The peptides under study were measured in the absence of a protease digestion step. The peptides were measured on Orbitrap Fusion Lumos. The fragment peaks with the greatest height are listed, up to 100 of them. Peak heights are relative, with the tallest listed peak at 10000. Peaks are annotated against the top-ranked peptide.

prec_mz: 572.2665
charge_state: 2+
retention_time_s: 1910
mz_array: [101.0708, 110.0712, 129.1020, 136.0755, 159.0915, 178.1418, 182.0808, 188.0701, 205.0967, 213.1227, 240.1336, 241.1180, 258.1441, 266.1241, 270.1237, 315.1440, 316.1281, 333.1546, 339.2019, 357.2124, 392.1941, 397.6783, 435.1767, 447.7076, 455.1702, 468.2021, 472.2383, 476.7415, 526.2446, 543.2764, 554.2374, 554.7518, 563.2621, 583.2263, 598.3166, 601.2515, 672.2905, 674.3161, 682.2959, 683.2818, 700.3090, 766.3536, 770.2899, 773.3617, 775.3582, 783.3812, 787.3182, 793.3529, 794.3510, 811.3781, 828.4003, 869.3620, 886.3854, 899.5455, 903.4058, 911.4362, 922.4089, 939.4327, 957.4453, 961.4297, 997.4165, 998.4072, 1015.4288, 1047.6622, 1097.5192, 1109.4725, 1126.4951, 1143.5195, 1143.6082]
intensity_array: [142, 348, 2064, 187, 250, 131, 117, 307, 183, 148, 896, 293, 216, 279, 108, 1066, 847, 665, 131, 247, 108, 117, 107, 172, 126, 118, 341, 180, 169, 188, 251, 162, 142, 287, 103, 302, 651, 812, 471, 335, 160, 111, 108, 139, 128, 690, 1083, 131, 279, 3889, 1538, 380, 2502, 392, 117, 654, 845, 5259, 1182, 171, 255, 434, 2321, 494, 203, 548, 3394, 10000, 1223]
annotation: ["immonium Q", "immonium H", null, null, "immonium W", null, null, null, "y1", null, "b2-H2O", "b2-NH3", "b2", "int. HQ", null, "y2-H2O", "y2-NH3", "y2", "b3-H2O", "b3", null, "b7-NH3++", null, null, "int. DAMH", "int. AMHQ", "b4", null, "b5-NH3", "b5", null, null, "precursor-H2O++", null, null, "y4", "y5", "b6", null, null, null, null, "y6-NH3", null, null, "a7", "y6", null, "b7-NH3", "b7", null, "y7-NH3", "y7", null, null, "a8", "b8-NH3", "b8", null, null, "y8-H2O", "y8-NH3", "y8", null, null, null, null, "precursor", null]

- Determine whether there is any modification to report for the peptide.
  No.

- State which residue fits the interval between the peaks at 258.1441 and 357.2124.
  Measured gap 99.0683 versus residue mass 99.0684: a match to valine (V).

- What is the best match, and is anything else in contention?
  {"KEVDAMHQW": 0.99}